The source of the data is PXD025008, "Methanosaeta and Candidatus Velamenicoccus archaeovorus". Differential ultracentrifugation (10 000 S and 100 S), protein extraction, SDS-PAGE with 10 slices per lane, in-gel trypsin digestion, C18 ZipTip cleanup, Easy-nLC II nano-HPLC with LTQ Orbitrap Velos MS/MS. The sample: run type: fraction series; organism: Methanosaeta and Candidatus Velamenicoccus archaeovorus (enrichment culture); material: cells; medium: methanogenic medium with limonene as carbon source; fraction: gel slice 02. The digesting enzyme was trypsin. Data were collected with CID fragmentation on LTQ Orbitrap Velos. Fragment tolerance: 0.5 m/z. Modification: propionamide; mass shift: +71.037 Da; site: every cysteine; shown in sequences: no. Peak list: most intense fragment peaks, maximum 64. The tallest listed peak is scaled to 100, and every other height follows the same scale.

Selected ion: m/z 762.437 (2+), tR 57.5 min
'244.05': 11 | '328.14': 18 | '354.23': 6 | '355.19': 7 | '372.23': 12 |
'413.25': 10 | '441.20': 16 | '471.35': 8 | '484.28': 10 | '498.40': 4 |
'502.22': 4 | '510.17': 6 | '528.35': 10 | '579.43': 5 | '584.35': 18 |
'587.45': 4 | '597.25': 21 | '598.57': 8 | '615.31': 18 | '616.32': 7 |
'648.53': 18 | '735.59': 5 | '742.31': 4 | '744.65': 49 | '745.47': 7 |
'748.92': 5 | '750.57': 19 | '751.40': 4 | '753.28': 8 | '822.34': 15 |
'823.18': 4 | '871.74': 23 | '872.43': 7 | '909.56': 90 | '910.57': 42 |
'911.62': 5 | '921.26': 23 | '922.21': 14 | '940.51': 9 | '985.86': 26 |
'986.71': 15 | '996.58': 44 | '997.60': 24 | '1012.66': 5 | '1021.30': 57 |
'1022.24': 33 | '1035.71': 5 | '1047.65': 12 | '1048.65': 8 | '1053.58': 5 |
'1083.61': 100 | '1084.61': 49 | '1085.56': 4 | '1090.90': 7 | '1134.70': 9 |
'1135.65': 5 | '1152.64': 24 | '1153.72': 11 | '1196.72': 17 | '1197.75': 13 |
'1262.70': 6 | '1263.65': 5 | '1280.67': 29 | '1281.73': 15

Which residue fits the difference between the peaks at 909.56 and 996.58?
The distance between the peaks is 87.02, which fits the residue mass of serine (S), 87.03.

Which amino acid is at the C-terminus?
It is lysine (K).

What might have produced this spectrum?
LDVISSPDILVQPK [very high]

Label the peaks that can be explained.
y2 (244.05) | b3 (328.14) | y3-H2O (354.23) | y3-NH3 (355.19) | y3 (372.23) | a4 (413.25) | b4 (441.20) | y4 (471.35) | b5-H2O (510.17) | b5 (528.35) | y5 (584.35) | a6 (587.45) | b6-H2O (597.25) | b6 (615.31) | b6 isotope (616.32) | y12^2+ (648.53) | y8 (909.56) | y8 isotope (910.57) | b9 (940.51) | y9 (996.58) | y9 isotope (997.60) | b10 (1053.58) | y10 (1083.61) | y10 isotope (1084.61) | b11-H2O (1134.70) | b11 (1152.64) | b11 isotope (1153.72) | y11 (1196.72) | y11 isotope (1197.75) | b12-H2O (1262.70) | b12 (1280.67) | b12 isotope (1281.73)

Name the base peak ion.
Identity of m/z 1083.61: y10 - the last 10 residues (SSPDILVQPK), charge 1+.